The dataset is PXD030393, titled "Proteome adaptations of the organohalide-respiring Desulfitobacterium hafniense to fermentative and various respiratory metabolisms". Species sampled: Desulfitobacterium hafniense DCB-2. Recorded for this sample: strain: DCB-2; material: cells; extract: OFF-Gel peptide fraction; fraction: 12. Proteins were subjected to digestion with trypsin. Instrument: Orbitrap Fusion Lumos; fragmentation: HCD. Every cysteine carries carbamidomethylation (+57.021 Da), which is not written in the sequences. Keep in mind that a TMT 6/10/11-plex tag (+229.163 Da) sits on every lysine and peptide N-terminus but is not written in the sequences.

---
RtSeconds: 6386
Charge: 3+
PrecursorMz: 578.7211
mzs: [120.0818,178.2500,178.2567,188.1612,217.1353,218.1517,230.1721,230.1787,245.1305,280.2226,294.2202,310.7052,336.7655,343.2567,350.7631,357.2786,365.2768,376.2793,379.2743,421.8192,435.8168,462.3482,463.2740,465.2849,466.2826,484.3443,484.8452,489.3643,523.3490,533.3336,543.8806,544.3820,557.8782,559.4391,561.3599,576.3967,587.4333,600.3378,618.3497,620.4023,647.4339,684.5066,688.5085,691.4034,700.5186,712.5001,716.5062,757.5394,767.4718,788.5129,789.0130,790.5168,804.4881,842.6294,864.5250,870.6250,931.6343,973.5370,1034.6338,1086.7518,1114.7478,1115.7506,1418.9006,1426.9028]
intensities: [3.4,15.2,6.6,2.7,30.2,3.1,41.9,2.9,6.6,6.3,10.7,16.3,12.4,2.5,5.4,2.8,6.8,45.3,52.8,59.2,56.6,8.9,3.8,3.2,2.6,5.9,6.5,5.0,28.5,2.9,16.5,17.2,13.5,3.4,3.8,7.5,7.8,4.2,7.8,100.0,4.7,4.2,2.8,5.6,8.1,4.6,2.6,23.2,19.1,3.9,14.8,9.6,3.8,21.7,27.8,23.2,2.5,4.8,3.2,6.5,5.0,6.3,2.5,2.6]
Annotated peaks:
- y3, 620.4023
- b4++, 435.8168
- b3++, 379.2743
- y1, 376.2793
- intact tag, 230.1721
- PF-CO internal, 217.1353
- y2, 523.3490
- y5, 864.5250
- b3, 757.5394
- b4, 870.6250
- a4, 842.6294
- y4, 767.4718
- y3++, 310.7052
- b6++, 557.8782
- b1++, 294.2202
- b2, 700.5186
- b1, 587.4333
- PF internal, 245.1305
- b5++ isotope, 484.8452
- a6, 1086.7518
- b6 isotope, 1115.7506
- b5++, 484.3443
- b2++, 350.7631
- b6, 1114.7478
- a1, 559.4391
- imm(F), 120.0818
- y7, 1034.6338
Hits:
#1 KLGLPFPFK, almost certain
Modified residues: only the fixed ones | Calculated monoisotopic mass: 1733.1212 Da | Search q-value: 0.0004 | From protein: Signal recognition particle protein (ffh, B8FRL7) | Taxon: Desulfitobacterium hafniense | Measured neutral mass: 1733.141 Da | Residues whose order the peaks leave open: none